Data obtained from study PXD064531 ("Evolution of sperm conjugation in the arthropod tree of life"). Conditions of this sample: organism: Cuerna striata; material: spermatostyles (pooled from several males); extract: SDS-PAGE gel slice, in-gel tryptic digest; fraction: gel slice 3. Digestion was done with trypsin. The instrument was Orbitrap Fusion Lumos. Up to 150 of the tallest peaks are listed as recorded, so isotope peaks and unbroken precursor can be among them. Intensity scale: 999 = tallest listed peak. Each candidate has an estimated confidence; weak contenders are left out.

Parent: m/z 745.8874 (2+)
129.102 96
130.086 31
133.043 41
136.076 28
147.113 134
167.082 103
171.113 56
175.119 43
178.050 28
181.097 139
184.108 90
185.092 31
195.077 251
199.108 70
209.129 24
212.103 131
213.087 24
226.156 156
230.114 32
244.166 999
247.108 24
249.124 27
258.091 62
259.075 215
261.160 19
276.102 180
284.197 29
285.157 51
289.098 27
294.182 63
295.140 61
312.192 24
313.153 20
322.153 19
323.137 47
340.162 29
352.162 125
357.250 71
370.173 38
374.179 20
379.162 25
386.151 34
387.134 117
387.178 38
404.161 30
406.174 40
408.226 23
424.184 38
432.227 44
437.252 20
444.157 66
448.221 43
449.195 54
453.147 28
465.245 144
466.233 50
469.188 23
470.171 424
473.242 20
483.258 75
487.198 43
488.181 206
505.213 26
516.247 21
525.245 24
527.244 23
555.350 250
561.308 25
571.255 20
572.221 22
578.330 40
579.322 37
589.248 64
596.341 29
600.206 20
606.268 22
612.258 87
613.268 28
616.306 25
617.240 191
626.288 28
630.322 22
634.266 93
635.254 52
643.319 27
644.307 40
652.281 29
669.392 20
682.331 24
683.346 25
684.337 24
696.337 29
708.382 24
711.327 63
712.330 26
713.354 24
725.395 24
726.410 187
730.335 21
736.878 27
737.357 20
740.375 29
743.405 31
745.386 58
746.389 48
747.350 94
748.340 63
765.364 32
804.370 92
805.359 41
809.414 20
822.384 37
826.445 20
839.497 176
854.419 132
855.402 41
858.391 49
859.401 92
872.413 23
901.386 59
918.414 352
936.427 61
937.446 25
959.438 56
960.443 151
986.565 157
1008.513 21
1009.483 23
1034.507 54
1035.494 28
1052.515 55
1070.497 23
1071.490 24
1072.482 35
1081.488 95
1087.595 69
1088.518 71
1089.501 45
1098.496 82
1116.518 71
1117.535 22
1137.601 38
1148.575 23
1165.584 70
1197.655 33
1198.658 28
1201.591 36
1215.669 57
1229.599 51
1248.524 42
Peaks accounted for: 129.102 y1-H2O, 130.086 y1-NH3, 147.113 y1, 171.113 LG internal, 181.097 PT-H2O internal, 199.108 PT internal, 212.103 b2-CH4SO, 226.156 y2-H2O, 230.114 QT internal, 244.166 y2, 249.124 TF internal, 258.091 b2-H2O, 259.075 b2-NH3, 261.160 FL internal, 276.102 b2, 285.157 LGN internal, 294.182 PTI-H2O internal, 295.140 NPT-H2O internal, 312.192 PTI internal, 313.153 NPT internal, 340.162 b3-CH4SO, 357.250 y3, 370.173 GNPT internal, 386.151 b3-H2O, 387.134 b3-NH3, 404.161 b3, 432.227 FLGN internal, 487.198 b4-H2O, 488.181 b4-NH3, 505.213 b4, 555.350 y5, 634.266 b5-H2O, 635.254 b5-NH3, 652.281 b5, 669.392 y6, 726.410 y7, 736.878 p-H2O^2+, 748.340 b6-NH3, 765.364 b6, 804.370 b7-H2O, 805.359 b7-NH3, 822.384 b7, 839.497 y8, 918.414 b8-H2O, 936.427 b8, 986.565 y9, 1116.518 b10-H2O, 1197.655 y11-H2O, 1198.658 y11-H2O 13C, 1215.669 y11, 1229.599 b11-H2O
Assignment: QM(ox)QTFLGNPTIPK, 0.99
Mods: oxidation on M2
Mass error: +0.2 ppm
Bonds covered: 10 of 12
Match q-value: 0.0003
Neutral mass: 1489.760 Da
Residues the ladder does not order: Q1-M2, P9-T10